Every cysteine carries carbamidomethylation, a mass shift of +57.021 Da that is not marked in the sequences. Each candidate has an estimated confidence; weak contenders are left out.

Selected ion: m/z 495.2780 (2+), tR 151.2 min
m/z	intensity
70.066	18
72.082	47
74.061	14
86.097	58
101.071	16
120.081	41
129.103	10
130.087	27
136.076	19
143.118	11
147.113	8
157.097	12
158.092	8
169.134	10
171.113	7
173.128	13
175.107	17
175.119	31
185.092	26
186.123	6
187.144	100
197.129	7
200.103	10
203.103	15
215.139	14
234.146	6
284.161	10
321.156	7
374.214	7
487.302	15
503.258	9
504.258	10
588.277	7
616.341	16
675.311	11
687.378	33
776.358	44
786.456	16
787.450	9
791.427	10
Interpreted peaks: imm(V) 72.082, a1 74.061, imm(L/I) 86.097, imm(Q) 101.071, internal-VA-28 143.118, y1-17 158.092, internal-VA 171.113, a2 175.107, y1 175.119, b2-18 185.092, internal-AQ 200.103, b2 203.103, b3-18 284.161, y3 374.214, y4 487.302, y5 616.341, y6 687.378, y7 786.456
Suggested sequence: TTVAELAQR via the M+1 peak
How sure: probable, 90%
Could also be: KMVKEAQR - unlikely, 5%
Modified residues: none
Formula: C41H73N13O15
Calculated monoisotopic mass: 987.5349 Da
Order not fixed by the main ion series: A7-Q8

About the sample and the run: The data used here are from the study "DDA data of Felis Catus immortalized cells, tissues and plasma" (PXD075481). The sample was obtained from Felis catus. Sample conditions: material: brain tissue; health: healthy. Peptides were generated by digestion with trypsin. The spectra come from Q Exactive HF, and fragmentation was by HCD.